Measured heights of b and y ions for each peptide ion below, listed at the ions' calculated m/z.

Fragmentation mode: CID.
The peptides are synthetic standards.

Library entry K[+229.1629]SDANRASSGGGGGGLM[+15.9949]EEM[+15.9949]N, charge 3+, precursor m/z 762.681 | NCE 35
280.096;4.0 <y2>
409.139;3.0 <y3>
445.297;1.0 <b2>
451.256;17.0 <b6^2+>
486.775;25.0 <b7^2+>
530.291;39.0 <b8^2+>
538.181;6.0 <y4>
560.324;5.0 <b3>
573.807;38.0 <b9^2+>
602.318;27.0 <b10^2+>
630.828;40.0 <b11^2+>
659.339;34.0 <b12^2+>
685.217;28.0 <y5>
687.850;34.0 <b13^2+>
716.361;28.0 <b14^2+>
745.404;100.0 <b5>
798.301;4.0 <y6>
801.413;71.0 <b16^2+>
855.322;11.0 <y7>
863.860;4.0 <y18^2+>
874.931;78.0 <b17^2+>
912.344;3.0 <y8>
939.452;46.0 <b18^2+>
969.365;8.0 <y9>
972.542;2.0 <b7>
1003.974;65.0 <b19^2+>
1026.387;7.0 <y10>
1077.491;2.0 <b20^2+>
1083.408;8.0 <y11>
1140.430;10.0 <y12>
1227.462;11.0 <y13>
1314.494;3.0 <y14>

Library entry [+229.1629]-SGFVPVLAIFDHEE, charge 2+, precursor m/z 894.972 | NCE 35
317.202;1.0 <b1>
374.224;3.0 <b2>
414.162;16.0 <y3>
521.292;27.0 <b3>
529.189;14.0 <y4>
620.361;54.0 <b4>
676.257;19.0 <y5>
717.413;3.0 <b5>
756.924;30.0 <b12^2+>
789.341;15.0 <y6>
816.482;29.0 <b6>
821.446;100.0 <b13^2+>
860.378;11.0 <y7>
929.566;24.0 <b7>
973.463;9.0 <y8>
1000.603;47.0 <b8>
1072.531;1.0 <y9>
1113.687;41.0 <b9>
1169.584;29.0 <y10>
1260.755;20.0 <b10>
1268.652;4.0 <y11>
1375.782;53.0 <b11>
1472.742;2.0 <y13>

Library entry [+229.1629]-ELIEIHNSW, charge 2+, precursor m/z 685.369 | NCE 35
292.129;2.0 <y2>
359.213;5.0 <b1>
406.172;5.0 <y3>
472.297;6.0 <b2>
482.787;49.0 <b6^2+>
506.267;4.0 <y8^2+>
539.808;100.0 <b7^2+>
543.231;18.0 <y4>
583.324;88.0 <b8^2+>
585.381;13.0 <b3>
656.315;24.0 <y5>
714.424;55.0 <b4>
785.358;3.0 <y6>
827.508;62.0 <b5>
898.442;2.0 <y7>
964.567;24.0 <b6>
1011.526;2.0 <y8>
1078.609;1.0 <b7>

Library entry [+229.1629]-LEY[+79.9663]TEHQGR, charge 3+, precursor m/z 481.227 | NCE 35
175.119;16.0 <y1>
180.603;2.0 <y3^2+>
232.140;15.0 <y2>
249.133;33.0 <y4^2+>
313.654;5.0 <y5^2+>
343.254;12.0 <b1>
360.199;42.0 <y3>
364.178;6.0 <y6^2+>
472.297;100.0 <b2>
497.258;27.0 <y4>
541.742;24.0 <b6^2+>
550.214;7.0 <y8^2+>
605.771;24.0 <b7^2+>
626.300;10.0 <y5>
634.281;19.0 <b8^2+>
715.327;10.0 <b3>
727.348;2.0 <y6>
816.374;10.0 <b4>
945.417;17.0 <b5>

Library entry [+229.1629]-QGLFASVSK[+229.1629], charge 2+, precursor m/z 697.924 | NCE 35
358.229;46.0 <b1>
376.276;27.0 <y1>
415.250;43.0 <b2>
463.308;72.0 <y2>
528.334;90.0 <b3>
562.376;30.0 <y3>
649.408;76.0 <y4>
675.403;72.0 <b4>
720.445;74.0 <y5>
746.440;51.0 <b5>
833.472;35.0 <b6>
867.514;100.0 <y6>
932.540;25.0 <b7>
980.598;17.0 <y7>
1019.572;21.0 <b8>
1037.619;97.0 <y8>

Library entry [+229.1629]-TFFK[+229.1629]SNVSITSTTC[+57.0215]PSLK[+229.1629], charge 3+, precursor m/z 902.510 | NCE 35
331.218;2.0 <b1>
337.226;2.0 <y4^2+>
376.276;24.0 <y1>
417.241;6.0 <y5^2+>
478.286;2.0 <b2>
489.360;16.0 <y2>
491.810;7.0 <b4^2+>
518.289;1.0 <y7^2+>
535.326;2.0 <b5^2+>
561.805;3.0 <y8^2+>
576.392;6.0 <y3>
592.347;12.0 <b6^2+>
625.355;2.0 <b3>
641.882;26.0 <b7^2+>
673.445;100.0 <y4>
685.398;40.0 <b8^2+>
712.387;4.0 <y11^2+>
741.940;37.0 <b9^2+>
761.921;3.0 <y12^2+>
792.464;50.0 <b10^2+>
818.943;7.0 <y13^2+>
833.475;36.0 <y5>
835.980;22.0 <b11^2+>
862.458;5.0 <y14^2+>
886.503;39.0 <b12^2+>
934.523;31.0 <y6>
937.027;13.0 <b13^2+>
982.613;4.0 <b4>
1017.043;50.0 <b14^2+>
1035.571;16.0 <y7>
1041.088;2.0 <y15^2+>
1065.569;3.0 <b15^2+>
1114.622;7.0 <y16^2+>
1122.603;22.0 <y8>
1165.627;12.0 <b17^2+>
1183.688;2.0 <b6>
1188.156;9.0 <y17^2+>
1223.650;22.0 <y9>
1282.756;6.0 <b7>
1336.734;5.0 <y10>
1369.788;5.0 <b8>
1423.766;8.0 <y11>
1482.872;2.0 <b9>
1522.835;1.0 <y12>
1583.920;3.0 <b10>
1772.000;2.0 <b12>
1873.047;1.0 <b13>

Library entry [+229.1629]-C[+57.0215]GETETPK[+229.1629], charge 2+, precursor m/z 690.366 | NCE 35
376.276;30.0 <y1>
390.201;21.0 <b1>
447.222;9.0 <b2>
467.258;3.0 <y6^2+>
473.328;100.0 <y2>
574.376;36.0 <y3>
576.265;54.0 <b3>
677.313;12.0 <b4>
703.419;11.0 <y4>
804.466;43.0 <y5>
806.355;59.0 <b5>
907.403;64.0 <b6>
933.509;7.0 <y6>
990.531;28.0 <y7>
1004.456;4.0 <b7>

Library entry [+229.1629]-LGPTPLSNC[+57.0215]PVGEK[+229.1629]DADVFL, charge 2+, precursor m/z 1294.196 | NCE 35
400.276;1.0 <b2>
598.376;7.0 <b4>
808.513;6.0 <b6>
895.545;3.0 <b7>
955.034;5.0 <b14^2+>
995.511;4.0 <y16^2+>
1009.588;6.0 <b8>
1012.548;49.0 <b15^2+>
1036.588;7.0 <y7>
1048.067;5.0 <b16^2+>
1094.562;2.0 <y18^2+>
1105.580;100.0 <b17^2+>
1123.072;7.0 <y19^2+>
1155.114;24.0 <b18^2+>
1165.630;2.0 <y8>
1169.619;8.0 <b9>
1222.652;11.0 <y9>
1228.648;34.0 <b19^2+>
1266.671;1.0 <b10>
1321.720;1.0 <y10>
1365.740;10.0 <b11>
1418.773;11.0 <y11>
1422.761;2.0 <b12>
1551.804;8.0 <b13>
1578.803;6.0 <y12>
1692.846;4.0 <y13>
1779.878;8.0 <y14>
1990.015;9.0 <y16>

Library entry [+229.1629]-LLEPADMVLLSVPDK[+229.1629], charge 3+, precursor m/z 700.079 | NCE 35
376.276;3.7 <y1>
500.816;3.7 <y7^2+>
550.350;24.4 <y8^2+>
585.381;2.4 <b3>
588.355;100.0 <y3>
673.384;2.4 <y10^2+>
682.434;12.2 <b4>
687.424;4.9 <y4>
774.456;3.7 <y5>
868.498;2.4 <b6>
999.538;2.4 <b7>
1000.624;2.4 <y7>
1098.607;4.9 <b8>
1099.692;2.4 <y8>

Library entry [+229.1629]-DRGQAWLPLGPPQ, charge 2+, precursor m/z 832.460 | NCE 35
244.129;7.0 <y2>
341.182;38.0 <y3>
345.197;4.0 <b1>
398.203;22.0 <y4>
472.251;5.0 <b6^2+>
501.298;2.0 <b2>
511.287;2.0 <y5>
528.793;14.0 <b7^2+>
577.319;13.0 <b8^2+>
608.340;61.0 <y6>
633.861;16.0 <b9^2+>
662.372;26.0 <b10^2+>
686.378;7.0 <b4>
710.899;24.0 <b11^2+>
721.424;21.0 <y7>
757.415;9.0 <b5>
759.425;11.0 <b12^2+>
907.504;2.0 <y8>
943.495;38.0 <b6>
978.541;1.0 <y9>
1056.579;100.0 <b7>
1153.632;3.0 <b8>
1266.716;37.0 <b9>
1319.722;9.0 <y12>
1323.737;60.0 <b10>
1420.790;1.0 <b11>